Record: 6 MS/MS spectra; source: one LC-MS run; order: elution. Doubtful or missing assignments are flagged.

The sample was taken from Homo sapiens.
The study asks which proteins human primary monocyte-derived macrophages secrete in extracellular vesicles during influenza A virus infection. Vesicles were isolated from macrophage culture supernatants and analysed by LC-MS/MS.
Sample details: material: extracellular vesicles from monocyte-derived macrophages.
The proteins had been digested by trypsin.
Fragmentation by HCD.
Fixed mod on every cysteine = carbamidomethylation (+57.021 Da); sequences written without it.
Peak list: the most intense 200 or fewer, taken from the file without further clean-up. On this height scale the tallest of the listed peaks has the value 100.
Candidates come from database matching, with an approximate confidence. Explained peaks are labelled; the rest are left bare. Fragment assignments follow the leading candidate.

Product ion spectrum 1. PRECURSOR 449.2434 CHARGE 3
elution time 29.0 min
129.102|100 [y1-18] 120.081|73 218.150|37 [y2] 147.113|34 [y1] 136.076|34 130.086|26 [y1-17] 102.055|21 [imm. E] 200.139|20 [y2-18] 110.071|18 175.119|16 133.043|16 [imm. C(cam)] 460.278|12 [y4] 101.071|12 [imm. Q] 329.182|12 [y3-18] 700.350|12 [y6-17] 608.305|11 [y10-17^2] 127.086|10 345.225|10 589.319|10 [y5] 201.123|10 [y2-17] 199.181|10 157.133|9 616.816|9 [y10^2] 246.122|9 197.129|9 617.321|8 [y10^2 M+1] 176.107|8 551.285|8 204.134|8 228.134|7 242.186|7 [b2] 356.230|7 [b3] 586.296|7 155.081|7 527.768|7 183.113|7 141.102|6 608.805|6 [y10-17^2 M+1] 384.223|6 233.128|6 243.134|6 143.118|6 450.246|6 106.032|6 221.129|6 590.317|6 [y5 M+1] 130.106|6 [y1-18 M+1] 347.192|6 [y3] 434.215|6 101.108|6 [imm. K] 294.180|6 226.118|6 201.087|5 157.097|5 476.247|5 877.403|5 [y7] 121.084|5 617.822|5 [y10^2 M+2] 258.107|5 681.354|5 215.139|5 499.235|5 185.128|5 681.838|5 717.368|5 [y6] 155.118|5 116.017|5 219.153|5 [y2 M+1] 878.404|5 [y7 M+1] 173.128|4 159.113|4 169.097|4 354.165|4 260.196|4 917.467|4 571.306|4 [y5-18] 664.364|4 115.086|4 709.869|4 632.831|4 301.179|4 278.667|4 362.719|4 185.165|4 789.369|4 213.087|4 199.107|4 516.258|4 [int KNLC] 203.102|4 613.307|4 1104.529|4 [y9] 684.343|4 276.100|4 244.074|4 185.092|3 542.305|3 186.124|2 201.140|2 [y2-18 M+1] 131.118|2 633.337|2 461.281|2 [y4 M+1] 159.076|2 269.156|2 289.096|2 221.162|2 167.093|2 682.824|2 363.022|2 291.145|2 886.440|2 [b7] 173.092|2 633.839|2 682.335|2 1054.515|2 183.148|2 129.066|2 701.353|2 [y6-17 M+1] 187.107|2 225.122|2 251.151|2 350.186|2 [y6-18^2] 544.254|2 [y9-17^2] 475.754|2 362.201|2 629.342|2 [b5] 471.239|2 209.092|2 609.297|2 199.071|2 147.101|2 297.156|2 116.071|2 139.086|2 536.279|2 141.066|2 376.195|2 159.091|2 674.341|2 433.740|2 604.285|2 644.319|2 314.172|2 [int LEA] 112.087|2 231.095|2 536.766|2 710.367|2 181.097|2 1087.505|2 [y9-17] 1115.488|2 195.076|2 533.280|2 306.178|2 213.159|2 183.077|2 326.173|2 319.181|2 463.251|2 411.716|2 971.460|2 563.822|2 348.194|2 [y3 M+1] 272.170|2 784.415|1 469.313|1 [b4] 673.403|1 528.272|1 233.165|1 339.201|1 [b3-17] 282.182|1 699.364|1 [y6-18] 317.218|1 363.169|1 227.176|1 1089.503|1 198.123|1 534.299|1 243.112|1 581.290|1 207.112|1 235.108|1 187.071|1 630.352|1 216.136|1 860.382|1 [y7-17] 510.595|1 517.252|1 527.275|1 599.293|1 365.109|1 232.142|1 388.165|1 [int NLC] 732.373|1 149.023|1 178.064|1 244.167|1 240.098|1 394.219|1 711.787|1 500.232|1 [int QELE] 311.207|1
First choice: IKNLCQELEAK (0.99)
Error: +0.9 ppm
Taxon: Homo sapiens
Order taken from the database: none

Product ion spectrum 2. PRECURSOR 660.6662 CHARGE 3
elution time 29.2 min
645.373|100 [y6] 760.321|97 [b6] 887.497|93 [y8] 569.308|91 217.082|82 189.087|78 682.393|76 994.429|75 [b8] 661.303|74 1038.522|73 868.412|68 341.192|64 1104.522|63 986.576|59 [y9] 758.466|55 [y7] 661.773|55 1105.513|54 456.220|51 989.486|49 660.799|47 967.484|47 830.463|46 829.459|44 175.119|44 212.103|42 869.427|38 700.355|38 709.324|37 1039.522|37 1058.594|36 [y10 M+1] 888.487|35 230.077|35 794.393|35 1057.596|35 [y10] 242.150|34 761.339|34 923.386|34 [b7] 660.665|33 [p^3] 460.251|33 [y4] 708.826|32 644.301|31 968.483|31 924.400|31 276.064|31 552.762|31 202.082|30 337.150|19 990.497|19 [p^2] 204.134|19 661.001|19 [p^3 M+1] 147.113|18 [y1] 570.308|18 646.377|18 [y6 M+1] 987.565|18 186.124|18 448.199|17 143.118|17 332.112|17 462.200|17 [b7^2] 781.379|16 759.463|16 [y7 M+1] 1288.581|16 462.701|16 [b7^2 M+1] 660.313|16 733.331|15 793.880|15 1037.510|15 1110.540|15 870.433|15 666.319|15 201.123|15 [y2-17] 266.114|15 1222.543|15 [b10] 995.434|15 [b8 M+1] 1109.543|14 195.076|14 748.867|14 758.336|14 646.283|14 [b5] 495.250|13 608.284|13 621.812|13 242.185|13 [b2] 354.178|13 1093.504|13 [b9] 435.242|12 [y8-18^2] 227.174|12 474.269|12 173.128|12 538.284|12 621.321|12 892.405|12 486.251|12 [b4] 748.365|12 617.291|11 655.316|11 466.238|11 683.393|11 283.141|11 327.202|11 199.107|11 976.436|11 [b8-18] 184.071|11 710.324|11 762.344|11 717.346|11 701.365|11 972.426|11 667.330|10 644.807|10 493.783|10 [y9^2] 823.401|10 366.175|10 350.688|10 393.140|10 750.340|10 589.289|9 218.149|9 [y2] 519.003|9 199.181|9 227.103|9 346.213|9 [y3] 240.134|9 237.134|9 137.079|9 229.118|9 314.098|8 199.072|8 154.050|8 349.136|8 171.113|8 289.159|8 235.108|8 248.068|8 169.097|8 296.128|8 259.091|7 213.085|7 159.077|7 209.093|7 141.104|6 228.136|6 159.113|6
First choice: KLEN[Deamidated]CNYAVELGKNQAK (0.65) / KLENCN[Deamidated]YAVELGKNQAK (0.30)
Same sequence; the site is what is uncertain.
Taxon: Homo sapiens

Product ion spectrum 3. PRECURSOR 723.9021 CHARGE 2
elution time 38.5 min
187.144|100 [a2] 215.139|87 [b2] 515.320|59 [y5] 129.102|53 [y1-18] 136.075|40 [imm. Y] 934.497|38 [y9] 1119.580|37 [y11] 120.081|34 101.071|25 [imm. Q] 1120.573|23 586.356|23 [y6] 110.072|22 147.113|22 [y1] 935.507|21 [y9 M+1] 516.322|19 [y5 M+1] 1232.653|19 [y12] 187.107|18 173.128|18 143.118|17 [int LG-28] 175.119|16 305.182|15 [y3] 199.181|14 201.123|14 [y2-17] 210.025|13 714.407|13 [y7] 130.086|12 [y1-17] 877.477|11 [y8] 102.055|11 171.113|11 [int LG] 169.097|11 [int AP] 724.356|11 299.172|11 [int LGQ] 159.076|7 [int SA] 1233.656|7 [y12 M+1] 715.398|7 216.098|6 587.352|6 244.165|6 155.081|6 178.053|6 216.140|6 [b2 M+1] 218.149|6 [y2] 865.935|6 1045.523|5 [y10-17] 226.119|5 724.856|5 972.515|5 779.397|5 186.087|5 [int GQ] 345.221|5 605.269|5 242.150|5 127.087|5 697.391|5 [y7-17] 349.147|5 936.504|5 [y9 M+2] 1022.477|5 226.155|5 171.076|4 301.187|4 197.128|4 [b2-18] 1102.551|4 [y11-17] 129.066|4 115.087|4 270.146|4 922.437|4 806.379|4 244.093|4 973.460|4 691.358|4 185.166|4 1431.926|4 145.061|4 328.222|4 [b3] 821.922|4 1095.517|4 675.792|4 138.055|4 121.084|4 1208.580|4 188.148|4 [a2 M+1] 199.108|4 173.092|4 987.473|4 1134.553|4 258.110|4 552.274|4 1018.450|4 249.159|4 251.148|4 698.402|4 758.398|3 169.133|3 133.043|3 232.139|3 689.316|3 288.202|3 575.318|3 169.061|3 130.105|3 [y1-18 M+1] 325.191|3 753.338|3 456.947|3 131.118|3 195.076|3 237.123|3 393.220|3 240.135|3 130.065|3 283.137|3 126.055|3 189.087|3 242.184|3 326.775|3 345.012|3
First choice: TLLGQGYQAPLSAK (0.99)
Error: +1.3 ppm
Taxon: Homo sapiens
Order taken from the database: T1-L2, G4-Q5, P10-L11

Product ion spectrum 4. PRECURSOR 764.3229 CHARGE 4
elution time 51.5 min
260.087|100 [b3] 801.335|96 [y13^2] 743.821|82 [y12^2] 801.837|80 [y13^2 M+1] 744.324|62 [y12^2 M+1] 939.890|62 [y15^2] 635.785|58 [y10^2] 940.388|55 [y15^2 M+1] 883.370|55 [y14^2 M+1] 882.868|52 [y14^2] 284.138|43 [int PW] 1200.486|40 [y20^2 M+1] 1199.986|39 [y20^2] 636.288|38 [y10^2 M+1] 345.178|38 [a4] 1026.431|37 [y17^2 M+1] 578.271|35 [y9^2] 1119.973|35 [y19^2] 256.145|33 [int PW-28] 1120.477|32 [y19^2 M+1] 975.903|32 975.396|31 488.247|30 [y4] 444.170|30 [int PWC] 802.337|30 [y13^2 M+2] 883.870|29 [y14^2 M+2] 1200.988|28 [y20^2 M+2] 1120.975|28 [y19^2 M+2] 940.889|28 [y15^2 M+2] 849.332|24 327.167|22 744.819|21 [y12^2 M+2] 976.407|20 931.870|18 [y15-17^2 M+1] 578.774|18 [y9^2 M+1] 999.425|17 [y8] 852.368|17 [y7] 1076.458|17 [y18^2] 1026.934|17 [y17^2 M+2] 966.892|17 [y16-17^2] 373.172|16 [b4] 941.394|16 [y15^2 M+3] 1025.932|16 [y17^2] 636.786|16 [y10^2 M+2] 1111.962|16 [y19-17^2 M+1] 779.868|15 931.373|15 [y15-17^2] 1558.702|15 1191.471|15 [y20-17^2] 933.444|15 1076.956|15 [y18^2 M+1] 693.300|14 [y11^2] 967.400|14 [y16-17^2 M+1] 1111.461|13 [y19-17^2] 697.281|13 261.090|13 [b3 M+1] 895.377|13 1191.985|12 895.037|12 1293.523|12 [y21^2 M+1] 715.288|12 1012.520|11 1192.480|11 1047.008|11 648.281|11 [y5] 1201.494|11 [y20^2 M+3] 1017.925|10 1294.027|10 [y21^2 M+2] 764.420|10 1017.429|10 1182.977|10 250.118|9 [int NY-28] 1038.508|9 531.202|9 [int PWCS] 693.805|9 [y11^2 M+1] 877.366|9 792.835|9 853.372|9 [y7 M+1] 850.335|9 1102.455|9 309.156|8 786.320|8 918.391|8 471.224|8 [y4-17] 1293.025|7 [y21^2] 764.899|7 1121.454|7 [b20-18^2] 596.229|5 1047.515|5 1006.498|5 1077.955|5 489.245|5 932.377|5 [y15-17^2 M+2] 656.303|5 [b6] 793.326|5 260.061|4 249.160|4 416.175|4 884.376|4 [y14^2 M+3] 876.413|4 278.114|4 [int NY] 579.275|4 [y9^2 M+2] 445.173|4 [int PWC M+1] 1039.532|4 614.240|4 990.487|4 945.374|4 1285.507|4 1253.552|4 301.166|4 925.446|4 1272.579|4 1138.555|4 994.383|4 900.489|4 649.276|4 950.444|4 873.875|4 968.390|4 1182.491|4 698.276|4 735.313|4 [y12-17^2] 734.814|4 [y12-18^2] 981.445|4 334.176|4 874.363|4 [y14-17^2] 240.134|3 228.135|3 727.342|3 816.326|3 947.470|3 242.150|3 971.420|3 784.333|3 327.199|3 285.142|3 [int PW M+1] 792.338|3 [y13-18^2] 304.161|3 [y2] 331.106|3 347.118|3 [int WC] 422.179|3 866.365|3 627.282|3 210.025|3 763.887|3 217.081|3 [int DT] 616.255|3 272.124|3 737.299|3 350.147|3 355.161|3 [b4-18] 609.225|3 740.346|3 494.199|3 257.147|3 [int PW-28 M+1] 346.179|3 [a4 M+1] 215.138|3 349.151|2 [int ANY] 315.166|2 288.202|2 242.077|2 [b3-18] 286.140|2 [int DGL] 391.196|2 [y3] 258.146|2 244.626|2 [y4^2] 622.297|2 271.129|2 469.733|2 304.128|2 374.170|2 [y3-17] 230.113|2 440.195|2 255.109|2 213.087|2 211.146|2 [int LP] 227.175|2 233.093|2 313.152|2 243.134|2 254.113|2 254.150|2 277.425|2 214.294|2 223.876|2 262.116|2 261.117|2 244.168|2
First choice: SDGLPWCSTTANYDTDDRFGFCPSER (0.99)
Error: +2.3 ppm
Taxon: Homo sapiens
Order taken from the database: S1-G3, T10-A11, G20-F21, E25-R26

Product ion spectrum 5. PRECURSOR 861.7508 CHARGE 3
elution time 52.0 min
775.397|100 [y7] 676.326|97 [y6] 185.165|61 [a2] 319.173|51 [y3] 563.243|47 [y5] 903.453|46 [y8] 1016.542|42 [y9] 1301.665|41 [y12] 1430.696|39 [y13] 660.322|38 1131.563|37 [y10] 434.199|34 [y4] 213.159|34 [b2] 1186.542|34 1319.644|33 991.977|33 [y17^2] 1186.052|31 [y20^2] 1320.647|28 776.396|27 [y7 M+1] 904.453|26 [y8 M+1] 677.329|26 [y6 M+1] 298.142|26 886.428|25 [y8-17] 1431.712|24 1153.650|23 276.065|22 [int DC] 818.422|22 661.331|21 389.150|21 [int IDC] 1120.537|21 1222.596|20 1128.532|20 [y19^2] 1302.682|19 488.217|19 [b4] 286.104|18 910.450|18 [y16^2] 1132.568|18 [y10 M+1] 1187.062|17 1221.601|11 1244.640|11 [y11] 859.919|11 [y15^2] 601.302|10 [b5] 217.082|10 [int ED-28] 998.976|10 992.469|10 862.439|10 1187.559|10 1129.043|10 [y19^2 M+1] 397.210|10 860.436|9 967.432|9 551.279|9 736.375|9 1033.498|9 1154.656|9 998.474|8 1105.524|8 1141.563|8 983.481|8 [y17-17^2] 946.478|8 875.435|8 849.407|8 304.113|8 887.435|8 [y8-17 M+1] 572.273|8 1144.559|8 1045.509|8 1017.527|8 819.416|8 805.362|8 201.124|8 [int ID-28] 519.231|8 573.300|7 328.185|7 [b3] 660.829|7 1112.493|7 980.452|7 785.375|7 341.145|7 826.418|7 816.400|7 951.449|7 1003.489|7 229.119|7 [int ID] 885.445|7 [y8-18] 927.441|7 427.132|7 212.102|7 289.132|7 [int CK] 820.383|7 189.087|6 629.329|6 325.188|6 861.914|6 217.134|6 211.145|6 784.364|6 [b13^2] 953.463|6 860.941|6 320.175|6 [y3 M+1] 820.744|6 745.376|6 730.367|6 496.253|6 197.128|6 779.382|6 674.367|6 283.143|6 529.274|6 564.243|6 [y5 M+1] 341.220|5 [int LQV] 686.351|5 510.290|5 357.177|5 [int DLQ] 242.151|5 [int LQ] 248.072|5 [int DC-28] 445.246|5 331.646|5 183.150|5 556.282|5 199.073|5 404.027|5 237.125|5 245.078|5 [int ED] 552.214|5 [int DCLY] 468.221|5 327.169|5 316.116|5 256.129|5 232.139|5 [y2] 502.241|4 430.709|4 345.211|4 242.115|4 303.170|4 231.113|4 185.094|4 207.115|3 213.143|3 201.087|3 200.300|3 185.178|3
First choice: VIDCLYTCKEGLDLQVLEDSGR (0.99)
Error: -2.0 ppm
Taxon: Homo sapiens
Order taken from the database: V1-I2, C8-K9, G21-R22

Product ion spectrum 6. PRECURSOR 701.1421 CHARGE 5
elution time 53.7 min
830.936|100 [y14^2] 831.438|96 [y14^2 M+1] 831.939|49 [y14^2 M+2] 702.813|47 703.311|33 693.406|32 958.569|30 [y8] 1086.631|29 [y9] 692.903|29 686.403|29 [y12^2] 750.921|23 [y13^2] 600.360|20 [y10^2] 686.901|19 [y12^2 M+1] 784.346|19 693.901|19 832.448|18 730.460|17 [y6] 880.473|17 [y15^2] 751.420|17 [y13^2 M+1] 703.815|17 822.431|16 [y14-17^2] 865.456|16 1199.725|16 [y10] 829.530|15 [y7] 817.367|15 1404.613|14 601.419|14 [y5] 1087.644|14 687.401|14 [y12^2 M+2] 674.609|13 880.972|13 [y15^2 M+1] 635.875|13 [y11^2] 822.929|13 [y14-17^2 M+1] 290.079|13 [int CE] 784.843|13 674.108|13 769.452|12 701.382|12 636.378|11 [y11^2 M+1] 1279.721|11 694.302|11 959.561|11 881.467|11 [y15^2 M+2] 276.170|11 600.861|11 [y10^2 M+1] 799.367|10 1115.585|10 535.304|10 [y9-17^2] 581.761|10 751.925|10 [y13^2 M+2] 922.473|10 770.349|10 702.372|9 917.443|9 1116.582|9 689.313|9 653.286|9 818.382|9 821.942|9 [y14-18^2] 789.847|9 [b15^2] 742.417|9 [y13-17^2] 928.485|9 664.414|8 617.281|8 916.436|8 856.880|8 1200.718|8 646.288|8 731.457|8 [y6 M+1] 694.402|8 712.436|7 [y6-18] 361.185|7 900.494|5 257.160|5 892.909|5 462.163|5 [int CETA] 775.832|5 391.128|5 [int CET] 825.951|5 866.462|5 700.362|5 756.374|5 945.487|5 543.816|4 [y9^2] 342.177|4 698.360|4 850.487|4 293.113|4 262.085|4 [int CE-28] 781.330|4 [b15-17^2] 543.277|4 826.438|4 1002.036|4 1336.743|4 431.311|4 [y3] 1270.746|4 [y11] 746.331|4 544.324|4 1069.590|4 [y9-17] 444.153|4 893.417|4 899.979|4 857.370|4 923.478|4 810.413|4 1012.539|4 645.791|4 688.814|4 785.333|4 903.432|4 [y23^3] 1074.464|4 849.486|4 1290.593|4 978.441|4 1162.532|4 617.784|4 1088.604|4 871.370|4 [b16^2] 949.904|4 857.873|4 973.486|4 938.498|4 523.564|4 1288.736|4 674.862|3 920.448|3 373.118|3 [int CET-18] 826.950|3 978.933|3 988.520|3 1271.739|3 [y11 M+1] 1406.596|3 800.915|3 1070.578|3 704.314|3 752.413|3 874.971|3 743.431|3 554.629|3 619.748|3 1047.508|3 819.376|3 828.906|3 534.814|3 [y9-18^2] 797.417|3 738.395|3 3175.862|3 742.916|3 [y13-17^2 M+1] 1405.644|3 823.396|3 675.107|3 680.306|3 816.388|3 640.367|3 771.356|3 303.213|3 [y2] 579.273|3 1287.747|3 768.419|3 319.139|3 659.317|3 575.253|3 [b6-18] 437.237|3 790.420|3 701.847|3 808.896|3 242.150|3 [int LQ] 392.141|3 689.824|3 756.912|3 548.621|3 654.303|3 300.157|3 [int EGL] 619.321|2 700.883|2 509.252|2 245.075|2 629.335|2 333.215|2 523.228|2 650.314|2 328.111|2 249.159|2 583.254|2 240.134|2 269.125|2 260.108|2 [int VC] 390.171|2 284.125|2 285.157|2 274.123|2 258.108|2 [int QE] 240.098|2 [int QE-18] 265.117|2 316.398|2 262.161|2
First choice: SSPSFSSLHYQDAGNYVCETALQEVEGLKKR as its M+1 isotope (0.90)
Taxon: Homo sapiens
Order taken from the database: S1-L8, H9-N15, G27-L28, K30-R31